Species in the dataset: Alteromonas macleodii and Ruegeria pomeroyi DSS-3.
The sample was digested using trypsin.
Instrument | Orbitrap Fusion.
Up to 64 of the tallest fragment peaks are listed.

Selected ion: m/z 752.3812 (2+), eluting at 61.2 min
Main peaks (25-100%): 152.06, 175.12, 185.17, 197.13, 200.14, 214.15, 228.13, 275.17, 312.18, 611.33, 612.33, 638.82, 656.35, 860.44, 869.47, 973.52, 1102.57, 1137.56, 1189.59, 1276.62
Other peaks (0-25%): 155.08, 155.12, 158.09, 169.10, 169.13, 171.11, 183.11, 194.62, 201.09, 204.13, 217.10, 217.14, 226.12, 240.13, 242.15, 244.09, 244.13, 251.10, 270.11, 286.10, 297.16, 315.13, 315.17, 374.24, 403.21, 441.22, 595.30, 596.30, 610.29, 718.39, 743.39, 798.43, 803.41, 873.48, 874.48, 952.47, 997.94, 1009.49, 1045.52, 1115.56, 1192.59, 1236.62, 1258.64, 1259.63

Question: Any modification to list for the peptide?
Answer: Modifications to report: none.

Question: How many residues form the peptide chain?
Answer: 13 residues in total.

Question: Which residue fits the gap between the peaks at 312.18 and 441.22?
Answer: Spacing 129.04 -> glutamate (E), residue mass 129.04.

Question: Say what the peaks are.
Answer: {"175.12": "y1", "312.18": "y2", "441.22": "y3", "656.35": "y5", "803.41": "y6", "860.44": "y7", "973.52": "y8", "1102.57": "y9", "1189.59": "y10", "595.30": "y10++", "1276.62": "y11", "638.82": "y11++", "228.13": "b2", "315.17": "b3", "1192.59": "b11", "158.09": "y1-NH3", "297.16": "b3-H2O", "200.14": "a2", "171.11": "internal LG"}

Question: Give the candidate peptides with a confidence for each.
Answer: NLSSELGFSKEHR
Conf.: very high

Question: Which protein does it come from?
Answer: Adenylyl-sulfate kinase (sat, Q5LV02, Ruegeria pomeroyi), residues 436 to 448.

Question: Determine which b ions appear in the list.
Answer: b2, b3 and b11.

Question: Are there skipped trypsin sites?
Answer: Missed cleavages: 1; C-terminal to K10.

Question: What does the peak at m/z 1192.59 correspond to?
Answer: Assignment for m/z 1192.59: b11, i.e. the first 11 residues (NLSSELGFSKE), charge 1+.